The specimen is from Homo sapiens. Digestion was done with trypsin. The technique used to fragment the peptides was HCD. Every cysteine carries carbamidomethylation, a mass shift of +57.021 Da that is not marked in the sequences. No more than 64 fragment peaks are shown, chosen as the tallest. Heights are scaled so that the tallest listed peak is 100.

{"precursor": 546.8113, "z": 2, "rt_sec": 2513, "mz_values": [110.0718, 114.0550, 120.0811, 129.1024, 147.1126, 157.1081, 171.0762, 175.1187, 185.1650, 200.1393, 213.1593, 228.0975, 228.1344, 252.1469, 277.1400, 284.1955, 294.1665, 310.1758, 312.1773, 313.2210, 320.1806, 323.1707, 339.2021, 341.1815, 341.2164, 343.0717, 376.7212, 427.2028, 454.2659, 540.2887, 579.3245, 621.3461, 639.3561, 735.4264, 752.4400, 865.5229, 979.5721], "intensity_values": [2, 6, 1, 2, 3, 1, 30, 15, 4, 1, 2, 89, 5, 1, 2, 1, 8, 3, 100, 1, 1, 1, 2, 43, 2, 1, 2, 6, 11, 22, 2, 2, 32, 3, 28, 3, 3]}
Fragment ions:
175.1187  y1 +R
312.1773  y2 +H
427.2028  y3 +D
540.2887  y4 +I
639.3561  y5 +V
320.1806  y5(2+)
752.4400  y6 +L
376.7212  y6(2+)
865.5229  y7 +L
979.5721  y9 +GG
114.0550  b1 +[+42.0106]-A
171.0762  b2 +G
228.0975  b3 +G
341.1815  b4 +L
454.2659  b5 +L
157.1081  y1-18
294.1665  y2-18
621.3461  y5-18
323.1707  b4-18
185.1650  internal LV-28
213.1593  internal LV
228.1344  internal GGL
284.1955  internal GLL
341.2164  internal GGLL
110.0718  imm. H
First choice: [+42.0106]-AGGLLVIDHR [99%]
PTMs: acetylation on the N-terminus; Mass error: -0.6 ppm; Cleavages seen: 9 of 9; Protein match: Glycine N-methyltransferase (GNMT, Q14749); Taxon: Homo sapiens; Residues the ladder does not order: none